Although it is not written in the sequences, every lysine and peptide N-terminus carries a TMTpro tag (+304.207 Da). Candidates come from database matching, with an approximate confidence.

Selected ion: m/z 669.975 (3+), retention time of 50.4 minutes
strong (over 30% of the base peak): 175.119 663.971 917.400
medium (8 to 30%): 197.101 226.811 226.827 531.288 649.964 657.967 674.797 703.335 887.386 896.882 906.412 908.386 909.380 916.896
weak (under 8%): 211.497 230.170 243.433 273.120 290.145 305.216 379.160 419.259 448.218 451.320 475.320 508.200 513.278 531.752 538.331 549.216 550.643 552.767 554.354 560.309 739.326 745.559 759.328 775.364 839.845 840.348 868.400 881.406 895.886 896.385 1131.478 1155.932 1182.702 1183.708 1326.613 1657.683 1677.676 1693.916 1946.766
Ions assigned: y1+ = 175.119; y2-NH3+ = 273.120; y2+ = 290.145; whole tag = 305.216; b1+ = 419.259; y5-H2O+ = 513.278; y5+ = 531.288; a2+ = 538.331; b6++ = 552.767; p-H2O+++ = 663.971; b8++ = 674.797; b3+ = 703.335; b9++ = 739.326; b10-NH3++ = 759.328; y7+ = 775.364; y8-NH3+ = 887.386; b13-H2O++ = 908.386; b13++ = 917.400
Sequence: NFDNMREDEGLADR and a sodium ion in place of a proton (+21.982 Da), position not fixed by the fragments (good)
Observed mass: 2006.903 Da

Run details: The peptides come from proteins digested with trypsin. Spectra from Orbitrap Fusion Lumos.